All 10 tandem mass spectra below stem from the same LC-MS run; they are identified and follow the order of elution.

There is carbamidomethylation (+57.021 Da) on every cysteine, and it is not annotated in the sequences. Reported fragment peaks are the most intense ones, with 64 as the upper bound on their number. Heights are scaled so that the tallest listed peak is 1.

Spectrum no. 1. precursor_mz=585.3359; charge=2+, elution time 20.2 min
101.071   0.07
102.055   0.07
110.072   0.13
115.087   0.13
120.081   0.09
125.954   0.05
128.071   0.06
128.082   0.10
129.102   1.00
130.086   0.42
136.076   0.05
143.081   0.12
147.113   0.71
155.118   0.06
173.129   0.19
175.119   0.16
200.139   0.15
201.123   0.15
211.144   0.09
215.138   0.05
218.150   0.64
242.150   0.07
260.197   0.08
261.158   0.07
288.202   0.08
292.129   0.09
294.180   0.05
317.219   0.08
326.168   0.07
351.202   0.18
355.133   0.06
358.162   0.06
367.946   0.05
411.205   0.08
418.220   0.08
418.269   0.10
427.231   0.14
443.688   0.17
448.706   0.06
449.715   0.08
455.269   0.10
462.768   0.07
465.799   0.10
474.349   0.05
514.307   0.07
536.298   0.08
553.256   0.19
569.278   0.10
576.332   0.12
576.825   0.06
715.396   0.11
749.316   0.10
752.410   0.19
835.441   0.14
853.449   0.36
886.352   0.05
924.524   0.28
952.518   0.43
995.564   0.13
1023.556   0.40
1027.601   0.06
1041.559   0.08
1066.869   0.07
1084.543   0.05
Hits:
1. AAVGRPAETVAK | secure
Precursor error: +0.7 ppm
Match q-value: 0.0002
Fragment annotation:
101.071   0.07 n/a
102.055   0.07 immonium E
110.072   0.13 n/a
115.087   0.13 a2
120.081   0.09 n/a
125.954   0.05 n/a
128.071   0.06 n/a
128.082   0.10 n/a
129.102   1.00 y1-H2O
130.086   0.42 y1-NH3
136.076   0.05 n/a
143.081   0.12 b2
147.113   0.71 y1
155.118   0.06 n/a
173.129   0.19 n/a
175.119   0.16 n/a
200.139   0.15 y2-H2O
201.123   0.15 y2-NH3
211.144   0.09 n/a
215.138   0.05 n/a
218.150   0.64 y2
242.150   0.07 b3
260.197   0.08 n/a
261.158   0.07 n/a
288.202   0.08 n/a
292.129   0.09 n/a
294.180   0.05 n/a
317.219   0.08 y3
326.168   0.07 n/a
351.202   0.18 n/a
355.133   0.06 n/a
358.162   0.06 n/a
367.946   0.05 n/a
411.205   0.08 n/a
418.220   0.08 b9-H2O^2
418.269   0.10 y4
427.231   0.14 b9^2
443.688   0.17 n/a
448.706   0.06 n/a
449.715   0.08 n/a
455.269   0.10 b5
462.768   0.07 n/a
465.799   0.10 n/a
474.349   0.05 n/a
514.307   0.07 y10^2
536.298   0.08 n/a
553.256   0.19 n/a
569.278   0.10 n/a
576.332   0.12 prec-H2O^2
576.825   0.06 prec-NH3^2
715.396   0.11 y7
749.316   0.10 n/a
752.410   0.19 b8
835.441   0.14 b9-H2O
853.449   0.36 b9
886.352   0.05 n/a
924.524   0.28 a10
952.518   0.43 b10
995.564   0.13 a11
1023.556   0.40 b11
1027.601   0.06 y10
1041.559   0.08 n/a
1066.869   0.07 n/a
1084.543   0.05 n/a

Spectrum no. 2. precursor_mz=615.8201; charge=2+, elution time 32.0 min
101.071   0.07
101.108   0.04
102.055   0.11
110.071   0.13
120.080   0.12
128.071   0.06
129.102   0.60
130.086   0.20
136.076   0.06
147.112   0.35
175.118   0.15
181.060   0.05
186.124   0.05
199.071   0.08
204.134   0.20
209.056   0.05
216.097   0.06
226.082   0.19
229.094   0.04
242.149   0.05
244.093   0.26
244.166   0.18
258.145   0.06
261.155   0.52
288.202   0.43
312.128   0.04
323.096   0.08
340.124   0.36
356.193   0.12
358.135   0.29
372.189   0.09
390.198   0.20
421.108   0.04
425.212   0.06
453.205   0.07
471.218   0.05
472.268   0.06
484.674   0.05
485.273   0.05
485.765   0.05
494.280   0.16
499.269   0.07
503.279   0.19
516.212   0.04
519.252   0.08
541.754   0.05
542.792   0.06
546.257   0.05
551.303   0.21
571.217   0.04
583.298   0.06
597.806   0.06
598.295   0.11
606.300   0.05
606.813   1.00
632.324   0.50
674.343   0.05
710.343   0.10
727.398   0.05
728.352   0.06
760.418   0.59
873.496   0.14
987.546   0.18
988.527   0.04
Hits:
1. ENNLKELEGGK | secure
Precursor error: +0.4 ppm
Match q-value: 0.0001
Fragment annotation:
101.071   0.07 n/a
101.108   0.04 immonium K
102.055   0.11 a1
110.071   0.13 n/a
120.080   0.12 n/a
128.071   0.06 n/a
129.102   0.60 y1-H2O
130.086   0.20 y1-NH3
136.076   0.06 n/a
147.112   0.35 y1
175.118   0.15 n/a
181.060   0.05 n/a
186.124   0.05 y2-H2O
199.071   0.08 n/a
204.134   0.20 y2
209.056   0.05 n/a
216.097   0.06 a2
226.082   0.19 b2-H2O
229.094   0.04 NN internal
242.149   0.05 n/a
244.093   0.26 b2
244.166   0.18 n/a
258.145   0.06 KE internal
261.155   0.52 y3
288.202   0.43 n/a
312.128   0.04 n/a
323.096   0.08 n/a
340.124   0.36 b3-H2O
356.193   0.12 n/a
358.135   0.29 b3
372.189   0.09 y4-H2O
390.198   0.20 y4
421.108   0.04 n/a
425.212   0.06 n/a
453.205   0.07 b4-H2O
471.218   0.05 b4
472.268   0.06 n/a
484.674   0.05 n/a
485.273   0.05 y5-H2O
485.765   0.05 y9-NH3^2
494.280   0.16 y9^2
499.269   0.07 n/a
503.279   0.19 y5
516.212   0.04 n/a
519.252   0.08 n/a
541.754   0.05 n/a
542.792   0.06 n/a
546.257   0.05 n/a
551.303   0.21 y10^2
571.217   0.04 n/a
583.298   0.06 n/a
597.806   0.06 n/a
598.295   0.11 n/a
606.300   0.05 n/a
606.813   1.00 prec-H2O^2
632.324   0.50 y6
674.343   0.05 n/a
710.343   0.10 b6-H2O
727.398   0.05 n/a
728.352   0.06 b6
760.418   0.59 y7
873.496   0.14 y8
987.546   0.18 y9
988.527   0.04 n/a

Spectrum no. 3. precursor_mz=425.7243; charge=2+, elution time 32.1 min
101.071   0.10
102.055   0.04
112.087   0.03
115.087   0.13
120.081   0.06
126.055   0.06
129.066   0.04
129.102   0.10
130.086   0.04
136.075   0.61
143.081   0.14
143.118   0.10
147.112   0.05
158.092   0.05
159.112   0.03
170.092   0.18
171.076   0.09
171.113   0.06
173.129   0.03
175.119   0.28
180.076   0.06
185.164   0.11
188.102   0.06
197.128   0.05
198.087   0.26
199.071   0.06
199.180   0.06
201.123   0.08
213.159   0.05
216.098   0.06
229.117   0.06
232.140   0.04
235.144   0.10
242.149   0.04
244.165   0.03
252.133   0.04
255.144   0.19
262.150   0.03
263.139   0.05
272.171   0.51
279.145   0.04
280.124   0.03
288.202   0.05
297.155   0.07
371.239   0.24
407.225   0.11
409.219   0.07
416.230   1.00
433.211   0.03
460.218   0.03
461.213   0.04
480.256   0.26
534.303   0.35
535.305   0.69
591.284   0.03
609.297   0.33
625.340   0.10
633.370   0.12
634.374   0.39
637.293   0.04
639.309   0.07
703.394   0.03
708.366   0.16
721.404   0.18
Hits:
1. AAVEAFSR | secure
Precursor error: -0.5 ppm
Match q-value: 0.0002
Fragment annotation:
101.071   0.10 n/a
102.055   0.04 immonium E
112.087   0.03 immonium R-NH3
115.087   0.13 a2
120.081   0.06 immonium F
126.055   0.06 n/a
129.066   0.04 n/a
129.102   0.10 n/a
130.086   0.04 n/a
136.075   0.61 n/a
143.081   0.14 b2
143.118   0.10 n/a
147.112   0.05 n/a
158.092   0.05 y1-NH3
159.112   0.03 n/a
170.092   0.18 n/a
171.076   0.09 n/a
171.113   0.06 n/a
173.129   0.03 n/a
175.119   0.28 y1
180.076   0.06 n/a
185.164   0.11 n/a
188.102   0.06 n/a
197.128   0.05 n/a
198.087   0.26 n/a
199.071   0.06 n/a
199.180   0.06 n/a
201.123   0.08 n/a
213.159   0.05 n/a
216.098   0.06 n/a
229.117   0.06 n/a
232.140   0.04 n/a
235.144   0.10 n/a
242.149   0.04 b3
244.165   0.03 n/a
252.133   0.04 n/a
255.144   0.19 n/a
262.150   0.03 y2
263.139   0.05 n/a
272.171   0.51 n/a
279.145   0.04 n/a
280.124   0.03 n/a
288.202   0.05 n/a
297.155   0.07 n/a
371.239   0.24 n/a
407.225   0.11 n/a
409.219   0.07 y3
416.230   1.00 n/a
433.211   0.03 n/a
460.218   0.03 n/a
461.213   0.04 n/a
480.256   0.26 y4
534.303   0.35 n/a
535.305   0.69 n/a
591.284   0.03 y5-H2O
609.297   0.33 y5
625.340   0.10 n/a
633.370   0.12 n/a
634.374   0.39 n/a
637.293   0.04 n/a
639.309   0.07 n/a
703.394   0.03 n/a
708.366   0.16 y6
721.404   0.18 n/a

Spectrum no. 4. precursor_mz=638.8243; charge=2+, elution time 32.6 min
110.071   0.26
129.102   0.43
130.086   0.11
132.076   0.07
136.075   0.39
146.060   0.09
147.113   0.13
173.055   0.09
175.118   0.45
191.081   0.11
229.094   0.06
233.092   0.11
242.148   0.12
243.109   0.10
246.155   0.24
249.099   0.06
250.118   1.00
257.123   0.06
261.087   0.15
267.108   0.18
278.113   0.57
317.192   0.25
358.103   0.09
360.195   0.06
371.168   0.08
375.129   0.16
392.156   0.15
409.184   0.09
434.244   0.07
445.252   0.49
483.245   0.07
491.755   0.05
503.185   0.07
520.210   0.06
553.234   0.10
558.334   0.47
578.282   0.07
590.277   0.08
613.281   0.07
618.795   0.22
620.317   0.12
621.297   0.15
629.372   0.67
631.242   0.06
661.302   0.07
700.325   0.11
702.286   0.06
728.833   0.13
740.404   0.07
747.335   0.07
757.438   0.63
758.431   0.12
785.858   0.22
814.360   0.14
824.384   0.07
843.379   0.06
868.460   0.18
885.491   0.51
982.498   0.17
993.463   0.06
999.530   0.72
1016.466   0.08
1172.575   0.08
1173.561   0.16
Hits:
1. NYNQQAIQAAR | secure
Precursor error: +1.6 ppm
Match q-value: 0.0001
Fragment annotation:
110.071   0.26 n/a
129.102   0.43 n/a
130.086   0.11 n/a
132.076   0.07 n/a
136.075   0.39 immonium Y
146.060   0.09 n/a
147.113   0.13 n/a
173.055   0.09 n/a
175.118   0.45 y1
191.081   0.11 n/a
229.094   0.06 n/a
233.092   0.11 n/a
242.148   0.12 IQ internal
243.109   0.10 NQ internal
246.155   0.24 y2
249.099   0.06 n/a
250.118   1.00 a2
257.123   0.06 QQ internal
261.087   0.15 b2-NH3
267.108   0.18 n/a
278.113   0.57 b2
317.192   0.25 y3
358.103   0.09 n/a
360.195   0.06 n/a
371.168   0.08 NQQ internal
375.129   0.16 b3-NH3
392.156   0.15 b3
409.184   0.09 n/a
434.244   0.07 n/a
445.252   0.49 y4
483.245   0.07 n/a
491.755   0.05 y9-NH3^2
503.185   0.07 b4-NH3
520.210   0.06 b4
553.234   0.10 n/a
558.334   0.47 y5
578.282   0.07 n/a
590.277   0.08 n/a
613.281   0.07 n/a
618.795   0.22 n/a
620.317   0.12 n/a
621.297   0.15 n/a
629.372   0.67 y6
631.242   0.06 b5-NH3
661.302   0.07 n/a
700.325   0.11 n/a
702.286   0.06 b6-NH3
728.833   0.13 n/a
740.404   0.07 y7-NH3
747.335   0.07 n/a
757.438   0.63 n/a
758.431   0.12 n/a
785.858   0.22 n/a
814.360   0.14 n/a
824.384   0.07 n/a
843.379   0.06 n/a
868.460   0.18 y8-NH3
885.491   0.51 y8
982.498   0.17 y9-NH3
993.463   0.06 n/a
999.530   0.72 y9
1016.466   0.08 n/a
1172.575   0.08 n/a
1173.561   0.16 n/a

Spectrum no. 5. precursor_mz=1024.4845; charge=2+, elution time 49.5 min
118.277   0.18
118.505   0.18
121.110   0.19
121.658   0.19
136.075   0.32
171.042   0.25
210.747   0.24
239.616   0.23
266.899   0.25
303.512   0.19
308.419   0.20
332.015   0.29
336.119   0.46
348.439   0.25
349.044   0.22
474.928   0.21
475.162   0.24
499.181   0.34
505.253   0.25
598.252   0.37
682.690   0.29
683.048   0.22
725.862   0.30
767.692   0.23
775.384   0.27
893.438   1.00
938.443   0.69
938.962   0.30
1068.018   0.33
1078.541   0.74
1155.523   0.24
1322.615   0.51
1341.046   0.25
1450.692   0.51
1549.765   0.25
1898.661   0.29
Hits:
1. GDYYVKEDGKPESLEYR | probable
Precursor error: +0.5 ppm
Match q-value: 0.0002
Fragment annotation:
118.277   0.18 n/a
118.505   0.18 n/a
121.110   0.19 n/a
121.658   0.19 n/a
136.075   0.32 immonium Y
171.042   0.25 n/a
210.747   0.24 n/a
239.616   0.23 n/a
266.899   0.25 n/a
303.512   0.19 n/a
308.419   0.20 n/a
332.015   0.29 n/a
336.119   0.46 b3
348.439   0.25 n/a
349.044   0.22 n/a
474.928   0.21 n/a
475.162   0.24 n/a
499.181   0.34 b4
505.253   0.25 n/a
598.252   0.37 b5
682.690   0.29 n/a
683.048   0.22 n/a
725.862   0.30 y12^2
767.692   0.23 n/a
775.384   0.27 y13^2
893.438   1.00 y7
938.443   0.69 y15^2
938.962   0.30 n/a
1068.018   0.33 n/a
1078.541   0.74 y9
1155.523   0.24 b10
1322.615   0.51 y11
1341.046   0.25 n/a
1450.692   0.51 y12
1549.765   0.25 y13
1898.661   0.29 n/a

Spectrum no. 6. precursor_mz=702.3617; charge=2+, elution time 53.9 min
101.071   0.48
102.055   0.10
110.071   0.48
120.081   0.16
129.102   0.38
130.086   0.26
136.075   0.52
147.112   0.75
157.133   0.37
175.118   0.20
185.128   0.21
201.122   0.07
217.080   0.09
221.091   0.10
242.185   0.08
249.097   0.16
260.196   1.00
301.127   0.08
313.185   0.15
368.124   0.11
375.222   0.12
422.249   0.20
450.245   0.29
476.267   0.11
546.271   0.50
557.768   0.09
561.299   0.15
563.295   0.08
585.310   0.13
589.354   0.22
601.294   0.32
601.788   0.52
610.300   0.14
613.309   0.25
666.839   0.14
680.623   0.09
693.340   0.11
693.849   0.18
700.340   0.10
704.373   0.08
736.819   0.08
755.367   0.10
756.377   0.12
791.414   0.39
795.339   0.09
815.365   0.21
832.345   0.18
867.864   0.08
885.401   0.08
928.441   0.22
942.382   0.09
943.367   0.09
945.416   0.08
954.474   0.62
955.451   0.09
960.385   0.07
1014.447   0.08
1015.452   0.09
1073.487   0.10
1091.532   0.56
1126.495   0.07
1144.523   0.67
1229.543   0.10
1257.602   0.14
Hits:
1. ALQHYSDLTDIK | secure
Precursor error: -0.3 ppm
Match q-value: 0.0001
Fragment annotation:
101.071   0.48 immonium Q
102.055   0.10 n/a
110.071   0.48 immonium H
120.081   0.16 n/a
129.102   0.38 y1-H2O
130.086   0.26 y1-NH3
136.075   0.52 immonium Y
147.112   0.75 y1
157.133   0.37 a2
175.118   0.20 n/a
185.128   0.21 b2
201.122   0.07 n/a
217.080   0.09 TD internal
221.091   0.10 n/a
242.185   0.08 y2-H2O
249.097   0.16 n/a
260.196   1.00 y2
301.127   0.08 HY internal
313.185   0.15 b3
368.124   0.11 n/a
375.222   0.12 y3
422.249   0.20 a4
450.245   0.29 b4
476.267   0.11 y4
546.271   0.50 y9^2
557.768   0.09 n/a
561.299   0.15 n/a
563.295   0.08 n/a
585.310   0.13 a5
589.354   0.22 y5
601.294   0.32 y10-H2O^2
601.788   0.52 y10-NH3^2
610.300   0.14 y10^2
613.309   0.25 b5
666.839   0.14 y11^2
680.623   0.09 n/a
693.340   0.11 n/a
693.849   0.18 prec-NH3^2
700.340   0.10 b6
704.373   0.08 y6
736.819   0.08 n/a
755.367   0.10 n/a
756.377   0.12 n/a
791.414   0.39 y7
795.339   0.09 n/a
815.365   0.21 b7
832.345   0.18 n/a
867.864   0.08 n/a
885.401   0.08 n/a
928.441   0.22 b8
942.382   0.09 n/a
943.367   0.09 n/a
945.416   0.08 n/a
954.474   0.62 y8
955.451   0.09 n/a
960.385   0.07 n/a
1014.447   0.08 n/a
1015.452   0.09 n/a
1073.487   0.10 n/a
1091.532   0.56 y9
1126.495   0.07 n/a
1144.523   0.67 b10
1229.543   0.10 n/a
1257.602   0.14 b11

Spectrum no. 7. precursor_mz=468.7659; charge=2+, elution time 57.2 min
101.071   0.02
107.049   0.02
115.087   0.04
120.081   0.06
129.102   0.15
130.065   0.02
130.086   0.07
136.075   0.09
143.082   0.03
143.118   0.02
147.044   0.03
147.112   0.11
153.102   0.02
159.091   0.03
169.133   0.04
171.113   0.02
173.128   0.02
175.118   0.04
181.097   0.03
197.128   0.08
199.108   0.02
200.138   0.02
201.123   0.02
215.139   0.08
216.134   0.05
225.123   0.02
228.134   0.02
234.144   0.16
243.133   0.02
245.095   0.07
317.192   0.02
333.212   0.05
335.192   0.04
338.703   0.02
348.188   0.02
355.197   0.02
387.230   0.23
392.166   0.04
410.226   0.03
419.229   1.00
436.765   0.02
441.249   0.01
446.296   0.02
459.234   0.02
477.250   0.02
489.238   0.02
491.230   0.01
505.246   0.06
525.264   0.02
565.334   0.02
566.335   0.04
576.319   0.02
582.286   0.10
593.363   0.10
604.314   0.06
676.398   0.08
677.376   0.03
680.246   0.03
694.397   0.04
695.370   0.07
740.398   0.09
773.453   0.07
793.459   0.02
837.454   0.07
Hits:
1. VPM(+15.99)FIVSK | secure
Precursor error: +2.4 ppm
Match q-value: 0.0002
Fragment annotation:
101.071   0.02 n/a
107.049   0.02 n/a
115.087   0.04 n/a
120.081   0.06 immonium F
129.102   0.15 y1-H2O
130.065   0.02 n/a
130.086   0.07 y1-NH3
136.075   0.09 n/a
143.082   0.03 n/a
143.118   0.02 n/a
147.044   0.03 n/a
147.112   0.11 y1
153.102   0.02 n/a
159.091   0.03 n/a
169.133   0.04 a2
171.113   0.02 n/a
173.128   0.02 n/a
175.118   0.04 n/a
181.097   0.03 n/a
197.128   0.08 b2
199.108   0.02 n/a
200.138   0.02 n/a
201.123   0.02 n/a
215.139   0.08 y4-NH3^2
216.134   0.05 y2-H2O
225.123   0.02 n/a
228.134   0.02 n/a
234.144   0.16 y2
243.133   0.02 n/a
245.095   0.07 PM(+15.99) internal
317.192   0.02 n/a
333.212   0.05 y3
335.192   0.04 n/a
338.703   0.02 n/a
348.188   0.02 n/a
355.197   0.02 n/a
387.230   0.23 y7-CH4SO^2
392.166   0.04 n/a
410.226   0.03 y7-H2O^2
419.229   1.00 y7^2
436.765   0.02 prec-CH4SO^2
441.249   0.01 n/a
446.296   0.02 y4
459.234   0.02 n/a
477.250   0.02 n/a
489.238   0.02 n/a
491.230   0.01 b4
505.246   0.06 PM(+15.99)FI internal
525.264   0.02 n/a
565.334   0.02 n/a
566.335   0.04 n/a
576.319   0.02 a5
582.286   0.10 n/a
593.363   0.10 y5
604.314   0.06 b5
676.398   0.08 y6-CH4SO
677.376   0.03 n/a
680.246   0.03 n/a
694.397   0.04 n/a
695.370   0.07 n/a
740.398   0.09 y6
773.453   0.07 y7-CH4SO
793.459   0.02 n/a
837.454   0.07 y7

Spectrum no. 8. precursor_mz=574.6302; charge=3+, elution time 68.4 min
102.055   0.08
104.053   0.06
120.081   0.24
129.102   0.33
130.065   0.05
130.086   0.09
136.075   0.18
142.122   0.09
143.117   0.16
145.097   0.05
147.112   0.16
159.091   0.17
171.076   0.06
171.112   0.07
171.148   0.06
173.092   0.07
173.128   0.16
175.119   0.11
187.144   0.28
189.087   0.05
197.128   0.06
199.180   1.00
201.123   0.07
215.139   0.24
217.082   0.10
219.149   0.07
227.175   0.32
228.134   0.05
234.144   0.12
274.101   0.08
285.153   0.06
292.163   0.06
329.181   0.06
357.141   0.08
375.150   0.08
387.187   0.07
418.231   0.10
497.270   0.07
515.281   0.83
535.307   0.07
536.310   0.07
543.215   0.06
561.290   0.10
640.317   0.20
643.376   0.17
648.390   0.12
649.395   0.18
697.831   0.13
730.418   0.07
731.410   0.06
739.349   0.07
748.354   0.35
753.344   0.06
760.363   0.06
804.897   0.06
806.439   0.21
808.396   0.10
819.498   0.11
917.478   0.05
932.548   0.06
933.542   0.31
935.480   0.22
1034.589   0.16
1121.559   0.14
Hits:
1. LLTDGTWEYKPPSSK | secure
Precursor error: +0.9 ppm
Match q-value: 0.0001
Fragment annotation:
102.055   0.08 immonium E
104.053   0.06 n/a
120.081   0.24 n/a
129.102   0.33 y1-H2O
130.065   0.05 n/a
130.086   0.09 y1-NH3
136.075   0.18 immonium Y
142.122   0.09 n/a
143.117   0.16 n/a
145.097   0.05 n/a
147.112   0.16 y1
159.091   0.17 immonium W
171.076   0.06 n/a
171.112   0.07 n/a
171.148   0.06 n/a
173.092   0.07 n/a
173.128   0.16 n/a
175.119   0.11 n/a
187.144   0.28 LT-CO internal
189.087   0.05 TD-CO internal
197.128   0.06 LT-H2O internal
199.180   1.00 a2
201.123   0.07 n/a
215.139   0.24 LT internal
217.082   0.10 TD internal
219.149   0.07 n/a
227.175   0.32 b2
228.134   0.05 n/a
234.144   0.12 y2
274.101   0.08 TDG internal
285.153   0.06 n/a
292.163   0.06 YK internal
329.181   0.06 n/a
357.141   0.08 n/a
375.150   0.08 TDGT internal
387.187   0.07 LTDG internal
418.231   0.10 y4
497.270   0.07 y5-H2O
515.281   0.83 y5
535.307   0.07 n/a
536.310   0.07 n/a
543.215   0.06 n/a
561.290   0.10 n/a
640.317   0.20 y11^2
643.376   0.17 y6
648.390   0.12 n/a
649.395   0.18 n/a
697.831   0.13 y12^2
730.418   0.07 n/a
731.410   0.06 n/a
739.349   0.07 y13-H2O^2
748.354   0.35 y13^2
753.344   0.06 n/a
760.363   0.06 n/a
804.897   0.06 y14^2
806.439   0.21 y7
808.396   0.10 n/a
819.498   0.11 n/a
917.478   0.05 y8-H2O
932.548   0.06 n/a
933.542   0.31 n/a
935.480   0.22 y8
1034.589   0.16 n/a
1121.559   0.14 y9

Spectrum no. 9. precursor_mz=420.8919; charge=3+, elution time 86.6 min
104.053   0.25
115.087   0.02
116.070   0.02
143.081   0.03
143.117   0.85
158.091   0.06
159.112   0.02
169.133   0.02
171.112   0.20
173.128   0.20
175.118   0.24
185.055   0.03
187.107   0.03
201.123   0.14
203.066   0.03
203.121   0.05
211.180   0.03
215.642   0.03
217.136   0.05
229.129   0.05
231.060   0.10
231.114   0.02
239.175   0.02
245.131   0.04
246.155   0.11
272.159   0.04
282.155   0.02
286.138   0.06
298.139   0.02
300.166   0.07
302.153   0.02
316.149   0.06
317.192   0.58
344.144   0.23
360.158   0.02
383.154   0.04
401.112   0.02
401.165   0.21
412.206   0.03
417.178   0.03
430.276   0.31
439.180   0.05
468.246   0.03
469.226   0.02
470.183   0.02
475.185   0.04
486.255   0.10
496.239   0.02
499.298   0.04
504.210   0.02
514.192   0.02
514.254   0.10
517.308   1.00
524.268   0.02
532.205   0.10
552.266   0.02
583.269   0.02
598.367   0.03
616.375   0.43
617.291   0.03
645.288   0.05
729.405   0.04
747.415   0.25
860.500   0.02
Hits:
1. GIDDIMVSLAAR | secure
Precursor error: -0.4 ppm
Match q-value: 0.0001
Fragment annotation:
104.053   0.25 immonium M
115.087   0.02 AA-CO internal
116.070   0.02 n/a
143.081   0.03 AA internal
143.117   0.85 a2
158.091   0.06 y1-NH3
159.112   0.02 VS-CO internal
169.133   0.02 n/a
171.112   0.20 b2
173.128   0.20 SL-CO internal
175.118   0.24 y1
185.055   0.03 n/a
187.107   0.03 VS internal
201.123   0.14 SL internal
203.066   0.03 DD-CO internal
203.121   0.05 MV-CO internal
211.180   0.03 n/a
215.642   0.03 y4^2
217.136   0.05 IM-CO internal
229.129   0.05 y2-NH3
231.060   0.10 DD internal
231.114   0.02 MV internal
239.175   0.02 n/a
245.131   0.04 IM internal
246.155   0.11 y2
272.159   0.04 SLA internal
282.155   0.02 n/a
286.138   0.06 b3
298.139   0.02 n/a
300.166   0.07 y3-NH3
302.153   0.02 n/a
316.149   0.06 n/a
317.192   0.58 y3
344.144   0.23 IDD internal
360.158   0.02 DIM internal
383.154   0.04 b4-H2O
401.112   0.02 n/a
401.165   0.21 b4
412.206   0.03 n/a
417.178   0.03 n/a
430.276   0.31 y4
439.180   0.05 n/a
468.246   0.03 n/a
469.226   0.02 n/a
470.183   0.02 n/a
475.185   0.04 DDIM internal
486.255   0.10 a5
496.239   0.02 b5-H2O
499.298   0.04 y5-H2O
504.210   0.02 n/a
514.192   0.02 n/a
514.254   0.10 b5
517.308   1.00 y5
524.268   0.02 n/a
532.205   0.10 n/a
552.266   0.02 n/a
583.269   0.02 n/a
598.367   0.03 y6-H2O
616.375   0.43 y6
617.291   0.03 a6
645.288   0.05 b6
729.405   0.04 y7-H2O
747.415   0.25 y7
860.500   0.02 y8

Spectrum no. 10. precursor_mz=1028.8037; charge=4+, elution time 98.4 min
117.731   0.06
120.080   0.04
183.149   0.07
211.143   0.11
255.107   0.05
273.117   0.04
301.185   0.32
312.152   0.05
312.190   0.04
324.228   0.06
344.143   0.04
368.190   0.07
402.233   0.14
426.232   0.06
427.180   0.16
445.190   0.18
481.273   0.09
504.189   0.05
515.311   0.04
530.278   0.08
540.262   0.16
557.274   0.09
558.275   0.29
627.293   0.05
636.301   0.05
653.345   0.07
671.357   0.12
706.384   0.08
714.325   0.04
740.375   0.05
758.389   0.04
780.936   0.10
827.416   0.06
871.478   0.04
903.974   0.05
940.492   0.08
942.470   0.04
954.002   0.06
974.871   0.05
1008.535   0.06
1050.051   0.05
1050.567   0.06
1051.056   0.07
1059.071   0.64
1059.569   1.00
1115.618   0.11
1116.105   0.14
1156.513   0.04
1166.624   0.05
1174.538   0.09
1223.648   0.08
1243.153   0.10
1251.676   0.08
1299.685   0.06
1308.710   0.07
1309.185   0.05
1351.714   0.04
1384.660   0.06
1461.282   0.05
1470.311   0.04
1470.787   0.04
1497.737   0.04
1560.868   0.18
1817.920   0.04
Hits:
1. LDDTIISSEEAPILIGNTLPLTNMPLGTAIHNIEITPGK | probable
Precursor error: +2.3 ppm
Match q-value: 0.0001
Fragment annotation:
117.731   0.06 n/a
120.080   0.04 n/a
183.149   0.07 PI-CO internal
211.143   0.11 PI internal
255.107   0.05 GNT-H2O internal
273.117   0.04 GNT internal
301.185   0.32 y3
312.152   0.05 n/a
312.190   0.04 TLP internal
324.228   0.06 PIL internal
344.143   0.04 b3
368.190   0.07 n/a
402.233   0.14 y4
426.232   0.06 NTLP internal
427.180   0.16 b4-H2O
445.190   0.18 b4
481.273   0.09 n/a
504.189   0.05 n/a
515.311   0.04 y5
530.278   0.08 a5
540.262   0.16 b5-H2O
557.274   0.09 PLTNM internal
558.275   0.29 b5
627.293   0.05 n/a
636.301   0.05 n/a
653.345   0.07 b6-H2O
671.357   0.12 b6
706.384   0.08 y20^3
714.325   0.04 n/a
740.375   0.05 b7-H2O
758.389   0.04 b7
780.936   0.10 y15^2
827.416   0.06 b8-H2O
871.478   0.04 y8
903.974   0.05 n/a
940.492   0.08 n/a
942.470   0.04 n/a
954.002   0.06 y18^2
974.871   0.05 n/a
1008.535   0.06 y9
1050.051   0.05 y20-H2O^2
1050.567   0.06 y20-NH3^2
1051.056   0.07 n/a
1059.071   0.64 y20^2
1059.569   1.00 y20^2+i
1115.618   0.11 y21^2
1116.105   0.14 n/a
1156.513   0.04 n/a
1166.624   0.05 n/a
1174.538   0.09 b11
1223.648   0.08 n/a
1243.153   0.10 y24-NH3^2
1251.676   0.08 y24^2
1299.685   0.06 y25-NH3^2
1308.710   0.07 n/a
1309.185   0.05 n/a
1351.714   0.04 n/a
1384.660   0.06 b13
1461.282   0.05 n/a
1470.311   0.04 n/a
1470.787   0.04 n/a
1497.737   0.04 n/a
1560.868   0.18 y15
1817.920   0.04 n/a

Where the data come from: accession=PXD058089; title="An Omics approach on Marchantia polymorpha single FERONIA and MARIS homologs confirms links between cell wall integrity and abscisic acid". Source organism: Marchantia polymorpha. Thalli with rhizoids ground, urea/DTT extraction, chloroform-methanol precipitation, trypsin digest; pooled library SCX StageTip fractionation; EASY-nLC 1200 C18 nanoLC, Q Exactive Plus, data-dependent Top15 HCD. Sample conditions: run type: fraction series; material: thallus with rhizoids; pooled conditions: Tak-1, Tak-2, Mpfer-1, Mpmri-1; extract: strong cation exchange fractionation; fraction: SCX fraction 7. The digesting enzyme was trypsin. Recorded with HCD fragmentation (instrument: Q Exactive Plus).